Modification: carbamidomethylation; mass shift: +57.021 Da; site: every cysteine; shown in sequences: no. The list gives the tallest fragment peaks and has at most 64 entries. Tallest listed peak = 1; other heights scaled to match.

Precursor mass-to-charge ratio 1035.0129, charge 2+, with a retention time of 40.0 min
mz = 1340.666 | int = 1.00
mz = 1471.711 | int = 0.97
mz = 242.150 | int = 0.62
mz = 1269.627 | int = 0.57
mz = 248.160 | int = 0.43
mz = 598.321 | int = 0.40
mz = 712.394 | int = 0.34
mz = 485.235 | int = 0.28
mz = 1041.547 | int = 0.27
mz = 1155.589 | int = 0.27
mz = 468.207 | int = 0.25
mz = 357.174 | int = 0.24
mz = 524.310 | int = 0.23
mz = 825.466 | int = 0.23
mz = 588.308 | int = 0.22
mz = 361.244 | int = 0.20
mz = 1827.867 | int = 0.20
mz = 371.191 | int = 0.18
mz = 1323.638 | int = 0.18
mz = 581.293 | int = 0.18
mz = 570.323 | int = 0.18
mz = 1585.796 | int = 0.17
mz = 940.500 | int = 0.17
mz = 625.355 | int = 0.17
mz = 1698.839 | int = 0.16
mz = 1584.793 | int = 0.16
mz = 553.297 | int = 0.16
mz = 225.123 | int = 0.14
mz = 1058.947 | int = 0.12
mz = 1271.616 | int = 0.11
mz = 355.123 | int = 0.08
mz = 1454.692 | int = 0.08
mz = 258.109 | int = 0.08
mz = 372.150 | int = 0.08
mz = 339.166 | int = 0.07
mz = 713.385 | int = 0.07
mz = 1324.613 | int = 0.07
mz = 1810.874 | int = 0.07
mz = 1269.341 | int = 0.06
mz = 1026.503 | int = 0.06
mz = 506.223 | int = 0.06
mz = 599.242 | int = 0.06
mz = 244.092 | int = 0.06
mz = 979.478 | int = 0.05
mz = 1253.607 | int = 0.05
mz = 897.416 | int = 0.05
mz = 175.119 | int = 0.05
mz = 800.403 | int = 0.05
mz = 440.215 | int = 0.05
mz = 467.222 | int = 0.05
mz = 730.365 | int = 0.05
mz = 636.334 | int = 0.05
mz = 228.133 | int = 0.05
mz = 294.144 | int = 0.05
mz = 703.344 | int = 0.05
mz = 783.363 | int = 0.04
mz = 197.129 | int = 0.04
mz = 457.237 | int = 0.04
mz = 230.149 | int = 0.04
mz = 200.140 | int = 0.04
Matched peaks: 248.160: y2 +TK, 361.244: y3 +I, 524.310: y4 +Y, 625.355: y5 +T, 712.394: y6 +S, 825.466: y7 +L, 940.500: y8 +D, 1041.547: y9 +T, 1155.589: y10 +N, 1269.627: y11 +N, 1340.666: y12 +A, 1471.711: y13 +M, 1584.793: y14 +L, 1698.839: y15 +N, 1827.867: y16 +E, 242.150: b2 +LQ, 371.191: b3 +E, 485.235: b4 +N, 598.321: b5 +L, 800.403: b7 +MA, 230.149: y2-H2O, 1323.638: y12-NH3, 1454.692: y13-NH3, 225.123: b2-NH3, 467.222: b4-H2O, 468.207: b4-NH3, 581.293: b5-NH3, 783.363: b7-NH3, 897.416: b8-NH3, 457.237: a4, 570.323: a5, 1026.503: precursor-NH3++, 200.140: NL-CO internal, 228.133: NL internal, 244.092: EN internal, 258.109: QE internal, 339.166: ENL-H2O internal, 357.174: ENL internal, 372.150: QEN internal, 1585.796: y14 13C
First choice: LQENLMANNTDLSTYITK
Confidence in the match: 99%
Modified residues: none
Molecular formula: C88H145N23O32S
Backbone bonds with an ion: 15 of 17
Precursor neutral mass: 2068.011 Da

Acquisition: The proteins were cleaved with trypsin. Acquired on Q Exactive Plus.